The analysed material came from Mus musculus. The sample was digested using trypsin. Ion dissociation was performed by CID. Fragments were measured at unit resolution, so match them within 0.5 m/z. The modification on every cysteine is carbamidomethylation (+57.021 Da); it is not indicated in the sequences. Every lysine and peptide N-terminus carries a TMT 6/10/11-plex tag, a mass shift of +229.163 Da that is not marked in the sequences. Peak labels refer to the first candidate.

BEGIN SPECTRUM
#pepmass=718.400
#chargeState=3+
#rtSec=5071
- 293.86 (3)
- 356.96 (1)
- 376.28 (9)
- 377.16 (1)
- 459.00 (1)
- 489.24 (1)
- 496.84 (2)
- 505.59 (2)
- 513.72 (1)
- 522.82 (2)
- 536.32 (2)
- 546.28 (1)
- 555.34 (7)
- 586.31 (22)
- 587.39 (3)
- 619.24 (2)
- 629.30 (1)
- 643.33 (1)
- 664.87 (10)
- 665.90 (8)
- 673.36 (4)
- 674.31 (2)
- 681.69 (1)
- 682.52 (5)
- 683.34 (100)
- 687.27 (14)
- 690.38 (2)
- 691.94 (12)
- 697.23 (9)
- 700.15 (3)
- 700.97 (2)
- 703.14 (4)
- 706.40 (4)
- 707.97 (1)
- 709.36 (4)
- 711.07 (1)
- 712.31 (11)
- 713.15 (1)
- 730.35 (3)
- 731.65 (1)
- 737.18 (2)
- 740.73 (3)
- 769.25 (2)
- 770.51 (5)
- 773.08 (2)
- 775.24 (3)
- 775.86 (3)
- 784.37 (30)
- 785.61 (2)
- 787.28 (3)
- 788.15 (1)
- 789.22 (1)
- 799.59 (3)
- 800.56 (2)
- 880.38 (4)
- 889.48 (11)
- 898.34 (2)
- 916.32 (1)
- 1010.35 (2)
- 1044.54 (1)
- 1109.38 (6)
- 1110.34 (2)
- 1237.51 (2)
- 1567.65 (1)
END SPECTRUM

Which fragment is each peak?
376.28 [y1 +K]; 586.31 [y3 +PI]; 293.86 [y3(2+)]; 673.36 [y4 +S]; 730.35 [y5 +G]; 787.28 [y6 +G]; 1044.54 [y8 +QE]; 1010.35 [b8]; 1109.38 [b9 +V]; 555.34 [b9(2+)]; 619.24 [b10(2+) +Q]; 740.73 [b13(2+) +EGG]; 1567.65 [b14 +S]; 784.37 [b14(2+)]; 889.48 [b16(2+) +PI]; 769.25 [y6-H2O]; 770.51 [y6-NH3]; 496.84 [b8-H2O(2+)]; 775.24 [b14-H2O(2+)]; 377.16 [y1 iso1]; 587.39 [y3 iso1]; 674.31 [y4 iso1]; 788.15 [y6 iso1]; 1110.34 [b9 iso1]

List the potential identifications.
TSTGYGTLVQEGGSPIK 0.99

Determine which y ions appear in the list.
y1, y3, y4, y5, y6 and y8.

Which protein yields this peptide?
Succinyl-CoA:3-ketoacid coenzyme A transferase 1, mitochondrial (Oxct1, Q9D0K2), residues 157 to 173.